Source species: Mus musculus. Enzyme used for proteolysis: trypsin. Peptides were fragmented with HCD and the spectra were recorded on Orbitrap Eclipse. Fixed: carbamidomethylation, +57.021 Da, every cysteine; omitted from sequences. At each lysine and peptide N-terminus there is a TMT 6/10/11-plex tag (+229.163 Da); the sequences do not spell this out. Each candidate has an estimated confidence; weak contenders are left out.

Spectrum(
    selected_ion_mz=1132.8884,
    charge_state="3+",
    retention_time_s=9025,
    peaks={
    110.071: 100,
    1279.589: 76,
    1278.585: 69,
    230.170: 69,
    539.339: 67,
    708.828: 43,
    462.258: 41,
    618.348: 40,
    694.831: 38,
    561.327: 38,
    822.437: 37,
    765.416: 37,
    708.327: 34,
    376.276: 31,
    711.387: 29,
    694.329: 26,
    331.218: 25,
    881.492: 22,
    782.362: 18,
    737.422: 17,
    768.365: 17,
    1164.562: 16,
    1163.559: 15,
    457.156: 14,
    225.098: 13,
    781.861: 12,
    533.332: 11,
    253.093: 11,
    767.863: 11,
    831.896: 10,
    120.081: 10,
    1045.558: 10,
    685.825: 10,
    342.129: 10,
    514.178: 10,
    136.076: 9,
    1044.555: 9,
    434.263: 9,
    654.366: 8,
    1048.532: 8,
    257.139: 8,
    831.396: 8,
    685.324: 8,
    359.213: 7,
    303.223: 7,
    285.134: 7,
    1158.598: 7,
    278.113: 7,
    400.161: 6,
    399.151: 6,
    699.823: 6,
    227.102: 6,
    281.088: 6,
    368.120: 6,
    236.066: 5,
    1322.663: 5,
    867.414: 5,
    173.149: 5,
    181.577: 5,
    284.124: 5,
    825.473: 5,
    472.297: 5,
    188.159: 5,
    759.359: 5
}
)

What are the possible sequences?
{"TMVGFGPEDDHFVAELTYNYGIGDYK": "99%"}

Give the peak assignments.
376.28 = y1, 539.34 = y2, 654.37 = y3, 711.39 = y4, 881.49 = y6, 1044.56 = y7, 1158.60 = y8, 331.22 = b1, 462.26 = b2, 561.33 = b3, 618.35 = b4, 765.42 = b5, 822.44 = b6, 1048.53 = b8, 1163.56 = b9, 1278.59 = b10, 708.33 = b11^2, 781.86 = b12^2, 831.40 = b13^2, 1279.59 = y20-NH3^2, 303.22 = a1, 434.26 = a2, 533.33 = a3, 737.42 = a5, 225.10 = int DH-CO, 227.10 = int PE, 253.09 = int DH, 257.14 = int HF-CO, 278.11 = int YN, 284.12 = int GPE, 285.13 = int HF, 342.13 = int PED, 368.12 = int DDH, 399.15 = int GPED, 400.16 = int DHF, 457.16 = int PEDD, 110.07 = immonium H, 120.08 = immonium F, 136.08 = immonium Y, 230.17 = tag ion, 708.83 = b11^2+i, 782.36 = b12^2+i, 831.90 = b13^2+i, 1045.56 = y7+i, 1164.56 = b9+i

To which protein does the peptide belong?
Glyoxalase domain-containing protein 4 (Glod4, Q9CPV4), residues 56 to 81.